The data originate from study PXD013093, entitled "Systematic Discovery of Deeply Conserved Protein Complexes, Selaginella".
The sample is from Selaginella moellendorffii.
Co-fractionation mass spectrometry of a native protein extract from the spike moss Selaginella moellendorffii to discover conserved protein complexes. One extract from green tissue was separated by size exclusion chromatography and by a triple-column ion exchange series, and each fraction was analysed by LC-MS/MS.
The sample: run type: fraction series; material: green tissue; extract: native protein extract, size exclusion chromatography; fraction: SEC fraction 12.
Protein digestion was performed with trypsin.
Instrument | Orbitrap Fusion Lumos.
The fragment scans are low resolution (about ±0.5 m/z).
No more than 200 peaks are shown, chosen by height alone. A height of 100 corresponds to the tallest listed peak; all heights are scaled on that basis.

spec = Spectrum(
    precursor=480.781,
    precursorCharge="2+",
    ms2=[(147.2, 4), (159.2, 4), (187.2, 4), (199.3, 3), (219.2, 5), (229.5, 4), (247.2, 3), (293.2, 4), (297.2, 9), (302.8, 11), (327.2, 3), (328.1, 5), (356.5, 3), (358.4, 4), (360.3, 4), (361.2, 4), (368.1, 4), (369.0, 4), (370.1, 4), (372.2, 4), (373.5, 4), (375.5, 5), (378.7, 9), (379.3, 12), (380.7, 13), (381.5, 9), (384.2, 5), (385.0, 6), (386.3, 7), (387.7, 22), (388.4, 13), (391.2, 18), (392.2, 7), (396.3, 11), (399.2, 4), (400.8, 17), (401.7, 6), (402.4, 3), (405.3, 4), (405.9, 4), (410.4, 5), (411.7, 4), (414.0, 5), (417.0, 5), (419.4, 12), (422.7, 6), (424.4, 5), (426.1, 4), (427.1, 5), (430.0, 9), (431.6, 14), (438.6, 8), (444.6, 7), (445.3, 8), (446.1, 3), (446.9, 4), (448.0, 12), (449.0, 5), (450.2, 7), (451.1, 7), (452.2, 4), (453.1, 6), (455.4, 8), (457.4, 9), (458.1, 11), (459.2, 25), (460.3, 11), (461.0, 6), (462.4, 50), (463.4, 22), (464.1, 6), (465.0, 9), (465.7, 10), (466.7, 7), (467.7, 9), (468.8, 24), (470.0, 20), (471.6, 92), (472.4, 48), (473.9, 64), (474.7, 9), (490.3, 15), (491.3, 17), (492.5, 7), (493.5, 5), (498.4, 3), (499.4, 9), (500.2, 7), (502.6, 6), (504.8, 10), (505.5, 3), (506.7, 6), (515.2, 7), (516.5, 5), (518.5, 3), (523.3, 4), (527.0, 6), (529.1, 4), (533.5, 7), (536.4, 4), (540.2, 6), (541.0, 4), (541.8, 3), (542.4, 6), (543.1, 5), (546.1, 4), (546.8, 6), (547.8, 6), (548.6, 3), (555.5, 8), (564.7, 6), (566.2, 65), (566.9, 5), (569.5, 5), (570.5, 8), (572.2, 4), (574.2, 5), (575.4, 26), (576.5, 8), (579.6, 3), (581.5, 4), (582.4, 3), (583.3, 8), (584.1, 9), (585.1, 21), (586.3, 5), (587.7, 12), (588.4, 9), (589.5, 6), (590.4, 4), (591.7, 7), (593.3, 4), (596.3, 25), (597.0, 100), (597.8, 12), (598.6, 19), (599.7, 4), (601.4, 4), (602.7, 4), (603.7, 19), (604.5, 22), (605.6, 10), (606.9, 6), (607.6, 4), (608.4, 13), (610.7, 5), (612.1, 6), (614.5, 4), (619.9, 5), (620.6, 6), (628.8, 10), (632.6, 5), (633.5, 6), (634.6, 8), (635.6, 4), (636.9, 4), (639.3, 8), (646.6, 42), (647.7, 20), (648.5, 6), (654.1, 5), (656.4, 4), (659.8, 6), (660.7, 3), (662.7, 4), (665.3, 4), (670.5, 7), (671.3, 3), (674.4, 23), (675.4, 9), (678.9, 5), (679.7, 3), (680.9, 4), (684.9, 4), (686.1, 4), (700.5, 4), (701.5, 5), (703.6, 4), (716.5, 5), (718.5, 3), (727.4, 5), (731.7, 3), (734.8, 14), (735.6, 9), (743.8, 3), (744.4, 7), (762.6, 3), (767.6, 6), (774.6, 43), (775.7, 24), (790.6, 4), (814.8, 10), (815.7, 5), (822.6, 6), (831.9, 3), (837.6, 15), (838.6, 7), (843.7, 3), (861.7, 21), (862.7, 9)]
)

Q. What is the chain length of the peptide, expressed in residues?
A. A total of 9 residues.

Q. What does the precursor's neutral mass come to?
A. By the relation M = (m/z − 1.00728) × 2, M is 959.547 Da.

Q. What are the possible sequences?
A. VSQALAMLK
Assignment confidence: 99%

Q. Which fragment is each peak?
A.
* 147.2 = y1+
* 462.4 = y4+
* 575.4 = y5+
* 646.6 = y6+
* 774.6 = y7+
* 861.7 = y8+
* 431.6 = y8++
* 499.4 = b5+
* 570.5 = b6+
* 701.5 = b7+
* 297.2 = b3-H2O+
* 471.6 = precursor-H2O++
* 576.5 = y5+ isotope
* 647.7 = y6+ isotope
* 775.7 = y7+ isotope
* 862.7 = y8+ isotope

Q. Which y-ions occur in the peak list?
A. y1, y4, y5, y6, y7 and y8.